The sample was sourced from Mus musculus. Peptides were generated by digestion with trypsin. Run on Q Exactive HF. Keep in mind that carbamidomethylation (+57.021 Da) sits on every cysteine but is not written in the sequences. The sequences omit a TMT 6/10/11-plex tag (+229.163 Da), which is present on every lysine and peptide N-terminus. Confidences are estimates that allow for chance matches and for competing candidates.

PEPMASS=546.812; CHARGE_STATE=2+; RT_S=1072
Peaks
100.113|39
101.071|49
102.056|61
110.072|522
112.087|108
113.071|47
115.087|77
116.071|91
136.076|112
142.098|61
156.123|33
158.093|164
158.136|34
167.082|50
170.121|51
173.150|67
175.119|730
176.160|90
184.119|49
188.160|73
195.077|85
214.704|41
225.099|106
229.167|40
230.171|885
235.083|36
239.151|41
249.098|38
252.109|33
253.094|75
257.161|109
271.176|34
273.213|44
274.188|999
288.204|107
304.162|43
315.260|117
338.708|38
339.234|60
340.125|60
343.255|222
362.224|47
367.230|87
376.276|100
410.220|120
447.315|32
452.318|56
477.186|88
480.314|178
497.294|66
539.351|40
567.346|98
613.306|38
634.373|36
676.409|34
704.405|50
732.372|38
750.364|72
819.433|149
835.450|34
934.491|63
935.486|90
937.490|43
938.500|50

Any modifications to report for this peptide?
No modification to report.

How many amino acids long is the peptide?
7 residues in total.

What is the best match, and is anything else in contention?
LHSHDVR, near certain, 99%

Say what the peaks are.
y2 = 274.188 | tag ion = 230.171 | y1 = 175.119 | imm H = 110.072 | b1 = 343.255 | b2 = 480.314 | y1-17 = 158.093 | b5 = 819.433 | b5^2+ = 410.220 | a1 = 315.260 | y2-17 = 257.161 | imm R-17 = 112.087 | int. HS = 225.099 | b3 = 567.346 | int. HSHD = 477.186 | int. HD = 253.094 | y6 = 750.364 | int. SHD = 340.125 | a2 = 452.318 | b4 = 704.405 | a3 = 539.351 | y5 = 613.306 | a4 = 676.409

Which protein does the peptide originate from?
Stromal cell-derived factor 2 (Sdf2, Q9DCT5), residues 41 to 47.

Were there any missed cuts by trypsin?
None were missed.